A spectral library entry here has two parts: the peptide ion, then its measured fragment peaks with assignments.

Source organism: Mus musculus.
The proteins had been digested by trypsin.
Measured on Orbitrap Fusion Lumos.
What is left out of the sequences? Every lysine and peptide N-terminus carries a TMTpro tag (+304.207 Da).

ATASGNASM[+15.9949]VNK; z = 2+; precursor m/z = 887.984
1710.966 : 1.00;
376.251 : 0.53 [b(1)];
305.214 : 0.48 [cleaved tag];
565.363 : 0.46 [y(2)];
548.336 : 0.40 [b(3)];
451.320 : 0.40 [y(1)];
1550.831 : 0.40;
230.170 : 0.36;
348.258 : 0.29 [a(1)];
477.299 : 0.27 [b(2)];
834.501 : 0.25 [y(5)-CH4SO];
877.472 : 0.23 [b(7)];
806.426 : 0.23 [b(6)];
1693.948 : 0.22;
664.433 : 0.22 [y(3)];
232.177 : 0.19;
1140.616 : 0.19 [y(8)];
635.364 : 0.18 [b(4)];
964.505 : 0.18 [b(8)];
820.470 : 0.15;
388.287 : 0.15;
1234.670 : 0.14 [y(10)-CH4SO];
1047.532 : 0.14 [b(9)-CH4SO];
1549.832 : 0.14;
778.440 : 0.14 [a(6)];
1614.853 : 0.13;
1163.635 : 0.12 [y(9)-CH4SO];
1536.824 : 0.12;
1386.862 : 0.12;
479.107 : 0.12;
1481.807 : 0.12;
1146.620 : 0.11;
1617.842 : 0.11;
721.453 : 0.11;
1335.709 : 0.11;
1210.593 : 0.11 [b(10)];
577.361 : 0.10;
811.469 : 0.10 [y(4)];
179.169 : 0.10;
354.680 : 0.10
Probability correct: 99%

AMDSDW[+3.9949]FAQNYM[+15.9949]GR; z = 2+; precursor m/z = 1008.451
1951.890 : 1.00;
1128.519 : 0.82 [y(9)-CH4SO];
1330.580 : 0.68 [y(11)-CH4SO];
1791.752 : 0.57;
622.318 : 0.44 [b(3)];
376.251 : 0.44 [b(1)];
1111.494 : 0.43;
824.376 : 0.39 [b(5)];
1790.754 : 0.27;
841.404 : 0.26;
1014.451 : 0.23 [b(6)];
1161.518 : 0.19 [b(7)];
273.143 : 0.18;
348.256 : 0.16 [a(1)];
1576.648 : 0.16 [y(13)-CH4SO];
230.170 : 0.15;
305.214 : 0.15 [cleaved tag];
1232.556 : 0.14 [b(8)];
791.378 : 0.14 [y(7)-CH4SO];
507.292 : 0.14 [b(2)];
232.140 : 0.13 [y(2)];
258.119 : 0.12;
938.446 : 0.12 [y(8)-CH4SO];
478.240 : 0.11 [y(4)-CH4SO];
1445.607 : 0.11 [y(12)-CH4SO];
175.118 : 0.10 [y(1)];
1133.523 : 0.10 [a(7)];
1360.613 : 0.09 [b(9)];
435.198 : 0.09;
216.121 : 0.09;
720.341 : 0.09 [y(6)-CH4SO];
1773.728 : 0.09;
592.284 : 0.09 [y(5)-CH4SO];
1609.728 : 0.08;
1934.872 : 0.08;
575.257 : 0.08;
709.350 : 0.08 [b(4)];
233.180 : 0.08;
1722.724 : 0.07;
1192.518 : 0.07 [y(9)]
Probability correct: 90%

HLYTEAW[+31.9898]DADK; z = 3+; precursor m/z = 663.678
1326.809 : 1.00;
442.272 : 0.82 [b(1)];
555.356 : 0.72 [b(2)];
451.319 : 0.54 [y(1)];
566.346 : 0.41 [y(2)];
801.457 : 0.35 [b(4)-H2O];
718.419 : 0.33 [b(3)];
637.383 : 0.27 [y(3)];
136.075 : 0.22 [imm. Y];
948.508 : 0.21 [b(5)];
752.409 : 0.21 [y(4)];
305.214 : 0.20 [cleaved tag];
174.054 : 0.17;
690.424 : 0.17 [a(3)];
1166.672 : 0.16;
414.278 : 0.16 [a(1)];
230.170 : 0.15;
819.467 : 0.13 [b(4)];
418.298 : 0.12;
221.640 : 0.11 [b(1)++];
930.498 : 0.10 [b(5)-H2O];
1749.931 : 0.10;
909.516 : 0.10;
388.287 : 0.09;
1019.550 : 0.09 [b(6)];
527.361 : 0.09 [a(2)];
231.097 : 0.09 [int(TE)];
970.480 : 0.07 [y(5)];
1041.514 : 0.07 [y(6)];
580.361 : 0.07;
634.372 : 0.07;
1165.669 : 0.07;
202.049 : 0.06;
302.134 : 0.05 [int(TEA)];
1926.059 : 0.05;
1036.573 : 0.05;
110.071 : 0.05 [imm. H];
146.060 : 0.05;
953.451 : 0.05 [y(5)-NH3];
677.324 : 0.05
Probability correct: 90%

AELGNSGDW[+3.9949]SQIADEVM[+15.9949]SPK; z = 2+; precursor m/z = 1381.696
548.372 : 1.00 [y(2)];
505.293 : 0.33 [b(2)];
635.404 : 0.32 [y(3)];
376.251 : 0.25 [b(1)];
718.440 : 0.24 [y(4)-CH4SO];
1048.520 : 0.19 [b(8)];
618.378 : 0.18 [b(3)];
2699.372 : 0.16;
789.440 : 0.16 [b(5)];
305.214 : 0.15 [cleaved tag];
451.319 : 0.13 [y(1)];
230.170 : 0.12;
1453.684 : 0.11 [b(11)];
782.439 : 0.10 [y(4)];
675.400 : 0.10 [b(4)];
1132.616 : 0.10 [y(8)-CH4SO];
1065.546 : 0.10;
876.474 : 0.09 [b(6)];
348.256 : 0.08 [a(1)];
817.510 : 0.08 [y(5)-CH4SO];
1238.595 : 0.07 [b(9)];
1196.611 : 0.07 [y(8)];
946.551 : 0.07 [y(6)-CH4SO];
1325.628 : 0.07 [b(10)];
1061.575 : 0.05 [y(7)-CH4SO];
617.390 : 0.05 [y(3)-H2O];
590.385 : 0.05 [a(3)];
1752.819 : 0.05 [b(14)];
1435.673 : 0.05 [b(11)-H2O];
1566.769 : 0.05 [b(12)];
1981.944 : 0.05;
477.298 : 0.04 [a(2)];
1310.708 : 0.04;
933.499 : 0.04 [b(7)];
1882.888 : 0.04;
761.445 : 0.04 [a(5)];
1010.551 : 0.04 [y(6)];
2681.393 : 0.04;
1637.800 : 0.03 [b(13)];
1245.693 : 0.03 [y(9)-CH4SO]
Probability correct: 90%

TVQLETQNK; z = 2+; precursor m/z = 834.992
633.389 : 1.00 [b(3)];
1604.884 : 0.96;
1540.886 : 0.95;
406.262 : 0.92 [b(1)];
875.516 : 0.77 [b(5)];
230.170 : 0.76;
794.469 : 0.71 [y(4)];
1508.839 : 0.67;
305.214 : 0.66 [cleaved tag];
451.320 : 0.61 [y(1)];
505.330 : 0.54 [b(2)];
565.363 : 0.53 [y(2)];
746.473 : 0.53 [b(4)];
1511.849 : 0.41;
1036.596 : 0.38 [y(6)];
233.180 : 0.34;
976.566 : 0.34 [b(6)];
388.288 : 0.33;
1380.750 : 0.32;
693.421 : 0.28 [y(3)];
923.510 : 0.27 [y(5)];
1164.656 : 0.26 [y(7)];
1104.621 : 0.23 [b(7)];
778.429 : 0.23;
1651.958 : 0.22;
138.055 : 0.22;
676.396 : 0.21 [y(3)-NH3];
1495.833 : 0.20;
362.236 : 0.19;
1507.842 : 0.19;
1443.746 : 0.19;
605.396 : 0.19 [a(3)];
404.283 : 0.18;
793.941 : 0.18;
1439.814 : 0.18;
770.447 : 0.17;
232.177 : 0.17;
1219.654 : 0.17;
718.478 : 0.16 [a(4)];
378.268 : 0.16 [a(1)]
Probability correct: 99%